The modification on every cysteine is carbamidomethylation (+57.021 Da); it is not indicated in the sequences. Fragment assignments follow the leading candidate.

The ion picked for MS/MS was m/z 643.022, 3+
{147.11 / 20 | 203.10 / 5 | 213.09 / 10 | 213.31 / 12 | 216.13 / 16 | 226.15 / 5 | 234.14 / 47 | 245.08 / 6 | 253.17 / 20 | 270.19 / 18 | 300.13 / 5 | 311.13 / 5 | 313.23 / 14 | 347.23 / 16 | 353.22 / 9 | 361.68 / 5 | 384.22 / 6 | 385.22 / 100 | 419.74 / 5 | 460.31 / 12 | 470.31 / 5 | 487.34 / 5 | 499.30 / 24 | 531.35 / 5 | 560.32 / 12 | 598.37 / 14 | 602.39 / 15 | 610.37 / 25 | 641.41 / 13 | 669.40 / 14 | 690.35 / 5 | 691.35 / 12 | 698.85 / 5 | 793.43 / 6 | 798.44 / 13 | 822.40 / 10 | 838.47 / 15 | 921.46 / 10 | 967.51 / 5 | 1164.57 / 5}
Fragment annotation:
147.11  y1
234.14  y2
347.23  y3
460.31  y4
531.35  y5
602.39  y6
270.19  b2
385.22  b3
610.37  b5
838.47  b7
419.74  b7++
967.51  b8
698.85  b12++
216.13  y2-H2O
253.17  b2-NH3
353.22  b6-H2O++
213.09  internal-DP
226.15  internal-PK
245.08  internal-DE
384.22  internal-QAAI
Top hit: IRDPKLDETEQAAIISK
Probability: 99%
Not ruled out: none found
Calculated monoisotopic mass: 1926.0422 Da | Explained intensity: 65% | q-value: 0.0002 | Neutral mass: 1926.044 Da

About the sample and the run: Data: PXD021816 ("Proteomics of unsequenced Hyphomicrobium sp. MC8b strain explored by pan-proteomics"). This sample is of Hyphomicrobium sp. MC8b origin. The sample: strain: MC8b; material: cells; medium: mineral minimal medium; time: exponential phase; genome: PRJEB40967. The digesting enzyme was trypsin. MS instrument: Q Exactive HF.